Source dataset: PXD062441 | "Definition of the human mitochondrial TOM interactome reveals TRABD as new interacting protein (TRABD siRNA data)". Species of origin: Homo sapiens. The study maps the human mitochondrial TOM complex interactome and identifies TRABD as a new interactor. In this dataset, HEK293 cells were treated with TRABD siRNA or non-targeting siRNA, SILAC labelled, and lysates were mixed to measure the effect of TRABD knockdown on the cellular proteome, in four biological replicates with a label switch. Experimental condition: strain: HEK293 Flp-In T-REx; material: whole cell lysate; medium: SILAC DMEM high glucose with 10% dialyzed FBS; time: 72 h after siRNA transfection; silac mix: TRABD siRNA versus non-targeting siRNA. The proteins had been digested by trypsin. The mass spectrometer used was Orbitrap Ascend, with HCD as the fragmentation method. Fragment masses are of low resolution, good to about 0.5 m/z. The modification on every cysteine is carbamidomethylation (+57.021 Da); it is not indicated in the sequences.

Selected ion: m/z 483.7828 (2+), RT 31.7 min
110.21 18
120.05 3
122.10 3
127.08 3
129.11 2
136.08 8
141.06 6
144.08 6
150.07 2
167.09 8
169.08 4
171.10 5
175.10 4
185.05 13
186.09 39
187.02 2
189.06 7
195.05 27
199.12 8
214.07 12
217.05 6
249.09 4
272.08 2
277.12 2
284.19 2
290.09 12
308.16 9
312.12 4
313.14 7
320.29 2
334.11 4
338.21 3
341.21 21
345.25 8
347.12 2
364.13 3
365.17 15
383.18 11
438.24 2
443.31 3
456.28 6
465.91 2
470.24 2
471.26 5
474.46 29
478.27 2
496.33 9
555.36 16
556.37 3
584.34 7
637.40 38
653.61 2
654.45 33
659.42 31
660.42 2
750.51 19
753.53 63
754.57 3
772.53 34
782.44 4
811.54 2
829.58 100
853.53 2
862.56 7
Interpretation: NVVVVDGVR[Label:13C(6)15N(4)]
ID confidence: 99%
Chemical formula: C35[13C]6H73N9[15N]4O13
Precursor error: -2.4 ppm
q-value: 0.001
Species: Homo sapiens
Precursor neutral mass: 965.551 Da
Peak assignments:
110.21 18 ?
120.05 3 ?
122.10 3 ?
127.08 3 ?
129.11 2 ?
136.08 8 ?
141.06 6 ?
144.08 6 ?
150.07 2 ?
167.09 8 y(1)-H2O
169.08 4 ?
171.10 5 ?
175.10 4 ?
185.05 13 y(1)
186.09 39 a(2)
187.02 2 ?
189.06 7 ?
195.05 27 ?
199.12 8 ?
214.07 12 b(2)
217.05 6 ?
249.09 4 ?
272.08 2 ?
277.12 2 ?
284.19 2 y(2)
290.09 12 ?
308.16 9 ?
312.12 4 ?
313.14 7 b(3)
320.29 2 ?
334.11 4 ?
338.21 3 ?
341.21 21 y(3)
345.25 8 ?
347.12 2 ?
364.13 3 ?
365.17 15 ?
383.18 11 ?
438.24 2 y(4)-H2O
443.31 3 ?
456.28 6 y(4)
465.91 2 ?
470.24 2 ?
471.26 5 ?
474.46 29 ?
478.27 2 ?
496.33 9 ?
555.36 16 y(5)
556.37 3 y(5) isotope
584.34 7 ?
637.40 38 y(6)-NH3
653.61 2 ?
654.45 33 y(6)
659.42 31 ?
660.42 2 ?
750.51 19 ?
753.53 63 y(7)
754.57 3 y(7) isotope
772.53 34 ?
782.44 4 b(8)
811.54 2 ?
829.58 100 ?
853.53 2 ?
862.56 7 ?